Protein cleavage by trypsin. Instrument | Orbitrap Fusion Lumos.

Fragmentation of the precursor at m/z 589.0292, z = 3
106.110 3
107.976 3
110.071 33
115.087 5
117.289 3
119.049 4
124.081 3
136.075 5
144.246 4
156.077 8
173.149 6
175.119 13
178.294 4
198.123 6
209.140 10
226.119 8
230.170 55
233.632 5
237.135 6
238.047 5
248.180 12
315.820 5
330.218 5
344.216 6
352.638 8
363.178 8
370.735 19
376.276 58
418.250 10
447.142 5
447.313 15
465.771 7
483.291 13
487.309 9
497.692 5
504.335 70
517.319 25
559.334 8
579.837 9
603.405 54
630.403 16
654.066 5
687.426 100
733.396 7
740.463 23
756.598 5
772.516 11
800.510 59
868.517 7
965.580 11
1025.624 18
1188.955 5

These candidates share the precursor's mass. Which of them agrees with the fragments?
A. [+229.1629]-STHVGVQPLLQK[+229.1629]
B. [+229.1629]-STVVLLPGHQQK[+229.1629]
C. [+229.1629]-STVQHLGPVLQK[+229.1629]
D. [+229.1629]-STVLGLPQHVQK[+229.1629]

Candidate D, [+229.1629]-STVLGLPQHVQK[+229.1629]. Matched b and y ions per candidate: 3 for A, 4 for B, 4 for C and 14 for D.

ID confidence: firm, 99%
Annotated peaks: 376.28 -> y1; 504.34 -> y2; 603.41 -> y3; 740.46 -> y4; 370.74 -> y4++; 868.52 -> y5; 965.58 -> y6; 483.29 -> y6++; 418.25 -> b2; 517.32 -> b3; 630.40 -> b4; 687.43 -> b5; 800.51 -> b6; 1025.62 -> b8; 487.31 -> y2-NH3; 772.52 -> a6; 198.12 -> int(PQ-CO); 209.14 -> int(HV-CO); 226.12 -> int(PQ); 237.14 -> int(HV); 363.18 -> int(PQH); 110.07 -> imm(H); 230.17 -> cleaved tag